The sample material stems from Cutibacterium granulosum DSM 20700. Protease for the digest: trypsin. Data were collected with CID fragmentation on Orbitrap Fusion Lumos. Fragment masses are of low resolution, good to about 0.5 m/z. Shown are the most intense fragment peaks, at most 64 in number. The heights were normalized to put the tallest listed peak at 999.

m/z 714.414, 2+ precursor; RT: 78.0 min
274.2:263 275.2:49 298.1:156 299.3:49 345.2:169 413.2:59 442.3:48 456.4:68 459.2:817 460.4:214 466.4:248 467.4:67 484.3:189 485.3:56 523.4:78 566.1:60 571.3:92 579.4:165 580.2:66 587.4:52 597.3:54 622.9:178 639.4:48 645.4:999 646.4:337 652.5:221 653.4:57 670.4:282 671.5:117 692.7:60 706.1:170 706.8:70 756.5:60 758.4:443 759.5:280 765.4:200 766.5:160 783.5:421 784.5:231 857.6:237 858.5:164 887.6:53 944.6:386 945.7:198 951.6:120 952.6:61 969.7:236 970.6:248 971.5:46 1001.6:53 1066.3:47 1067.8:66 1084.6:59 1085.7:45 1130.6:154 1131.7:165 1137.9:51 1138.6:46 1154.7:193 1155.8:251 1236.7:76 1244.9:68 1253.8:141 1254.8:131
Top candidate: ALLWSVLWNAVR
Estimated probability: 0.99
Modifications: none | Calculated monoisotopic mass: 1426.8085 Da | Explained intensity: 72%
Ion assignments:
274.2 263 y2+
275.2 49 ?
298.1 156 ?
299.3 49 ?
345.2 169 y3+
413.2 59 ?
442.3 48 y4-NH3+
456.4 68 a4+
459.2 817 y4+
460.4 214 y4+ isotope
466.4 248 b4-H2O+
467.4 67 b4-H2O+ isotope
484.3 189 b4+
485.3 56 b4+ isotope
523.4 78 ?
566.1 60 y9++
571.3 92 b5+
579.4 165 ?
580.2 66 ?
587.4 52 ?
597.3 54 ?
622.9 178 ?
639.4 48 ?
645.4 999 y5+
646.4 337 y5+ isotope
652.5 221 ?
653.4 57 ?
670.4 282 b6+
671.5 117 b6+ isotope
692.7 60 ?
706.1 170 ?
706.8 70 ?
756.5 60 ?
758.4 443 y6+
759.5 280 y6+ isotope
765.4 200 b7-H2O+
766.5 160 ?
783.5 421 b7+
784.5 231 b7+ isotope
857.6 237 y7+
858.5 164 y7+ isotope
887.6 53 ?
944.6 386 y8+
945.7 198 y8+ isotope
951.6 120 b8-H2O+
952.6 61 ?
969.7 236 b8+
970.6 248 ?
971.5 46 ?
1001.6 53 ?
1066.3 47 ?
1067.8 66 ?
1084.6 59 ?
1085.7 45 ?
1130.6 154 y9+
1131.7 165 ?
1137.9 51 ?
1138.6 46 ?
1154.7 193 b10+
1155.8 251 ?
1236.7 76 b11-NH3+
1244.9 68 ?
1253.8 141 b11+
1254.8 131 b11+ isotope